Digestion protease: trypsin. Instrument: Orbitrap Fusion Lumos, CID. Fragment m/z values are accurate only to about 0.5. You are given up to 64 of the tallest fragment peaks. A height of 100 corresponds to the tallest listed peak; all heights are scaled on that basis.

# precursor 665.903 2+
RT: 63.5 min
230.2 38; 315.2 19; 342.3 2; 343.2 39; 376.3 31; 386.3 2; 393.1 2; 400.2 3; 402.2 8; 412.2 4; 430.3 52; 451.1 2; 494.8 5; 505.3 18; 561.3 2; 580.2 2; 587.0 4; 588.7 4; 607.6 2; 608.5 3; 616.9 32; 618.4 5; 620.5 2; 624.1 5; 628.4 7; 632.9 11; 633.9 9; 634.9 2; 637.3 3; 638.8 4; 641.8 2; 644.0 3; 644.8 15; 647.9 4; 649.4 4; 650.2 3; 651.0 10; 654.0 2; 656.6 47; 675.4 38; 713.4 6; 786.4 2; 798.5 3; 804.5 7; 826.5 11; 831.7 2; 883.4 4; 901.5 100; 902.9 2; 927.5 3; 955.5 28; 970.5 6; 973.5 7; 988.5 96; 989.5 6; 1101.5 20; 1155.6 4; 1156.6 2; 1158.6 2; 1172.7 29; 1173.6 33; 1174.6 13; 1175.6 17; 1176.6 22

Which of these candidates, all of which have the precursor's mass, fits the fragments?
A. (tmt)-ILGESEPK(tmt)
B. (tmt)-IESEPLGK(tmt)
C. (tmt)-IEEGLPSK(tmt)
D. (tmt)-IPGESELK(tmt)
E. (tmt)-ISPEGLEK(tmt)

E, (tmt)-ISPEGLEK(tmt). Matched b and y ions: 5 for A, 7 for B, 6 for C, 7 for D and 16 for E.

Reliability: almost certain, 99%
Identified fragments:
376.3  y1
505.3  y2
618.4  y3
675.4  y4
804.5  y5
901.5  y6
988.5  y7
494.8  y7²⁺
343.2  b1
430.3  b2
713.4  b5
826.5  b6
955.5  b7
786.4  y5-H2O
883.4  y6-H2O
970.5  y7-H2O
412.2  b2-H2O
315.2  a1
402.2  a2
628.4  a4
798.5  a6
927.5  a7
656.6  prec-H2O²⁺
989.5  y7 13C